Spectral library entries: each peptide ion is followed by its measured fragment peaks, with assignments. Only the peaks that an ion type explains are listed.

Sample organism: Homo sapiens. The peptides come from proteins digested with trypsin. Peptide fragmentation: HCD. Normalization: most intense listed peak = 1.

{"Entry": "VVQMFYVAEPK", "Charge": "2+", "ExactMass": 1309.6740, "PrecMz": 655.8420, "masses": [101.0711,120.0808,129.1024,136.0758,147.1126,171.1490,199.1433,226.1553,228.1341,232.1117,244.1649,260.1071,327.2019,355.1979,442.1775,444.2466,481.2461,543.3131,547.7688,706.3743,853.4370,984.4769,1095.5278,1112.5366], "heights": [0.41,0.31,0.17,0.20,0.15,1.00,0.37,0.05,0.17,0.06,0.75,0.14,0.29,0.23,0.05,0.22,0.04,0.23,0.14,0.16,0.26,0.32,0.06,0.06], "assignment": ["Imm-Q","Imm-F","y(1)-H2O","Imm-Y","y(1)","a(2)","b(2)","y(2)-H2O","int(VQ)","int(QM-CO)","y(2)","int(QM)","b(3)","y(3)-H2O","int(MFY)","y(4)","int(FYVA)","y(5)","y(9)-H2O++","y(6)","y(7)","y(8)","y(9)-NH3","y(9)"]}
Conf.: very high